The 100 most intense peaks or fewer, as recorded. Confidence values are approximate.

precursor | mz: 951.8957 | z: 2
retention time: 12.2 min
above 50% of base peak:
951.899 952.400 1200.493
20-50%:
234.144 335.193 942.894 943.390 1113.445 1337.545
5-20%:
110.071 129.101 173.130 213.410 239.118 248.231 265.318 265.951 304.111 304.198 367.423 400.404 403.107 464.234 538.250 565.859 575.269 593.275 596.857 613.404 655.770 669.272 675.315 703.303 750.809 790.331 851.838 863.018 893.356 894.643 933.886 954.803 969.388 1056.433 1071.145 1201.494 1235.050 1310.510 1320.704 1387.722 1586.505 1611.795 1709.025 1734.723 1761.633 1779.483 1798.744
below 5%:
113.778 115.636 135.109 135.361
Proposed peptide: VTSDYHSGSSSSDEETSK
Posterior probability: 99%
Next best: none found
Mods: none; Calculated monoisotopic mass: 1901.7763 Da; Precursor mass error: +0.3 ppm; Bonds covered: 11 of 17; Precursor neutral mass: 1901.777 Da
Peak identities: [(110.071, "immonium H"), (129.101, "y1-H2O"), (173.130, "a2"), (234.144, "y2"), (304.111, "internal-TSD"), (335.193, "y3"), (464.234, "y4"), (575.269, "y5-H2O"), (593.275, "y5"), (655.770, "b13++"), (669.272, "y13++"), (703.303, "b6"), (750.809, "y14++"), (790.331, "b7"), (851.838, "y16++"), (893.356, "y17-H2O++"), (942.894, "precursor-H2O++"), (943.390, "precursor-H2O++ isotope"), (951.899, "precursor++"), (952.400, "precursor++ isotope"), (969.388, "y9"), (1056.433, "y10"), (1113.445, "y11"), (1200.493, "y12"), (1201.494, "y12 isotope"), (1310.510, "b13"), (1337.545, "y13")]

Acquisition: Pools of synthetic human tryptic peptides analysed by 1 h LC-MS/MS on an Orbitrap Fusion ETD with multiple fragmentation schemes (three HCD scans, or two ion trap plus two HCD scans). Recorded for this sample: run type: standard. These are HCD spectra. No biological sample was used; the peptides were synthesised.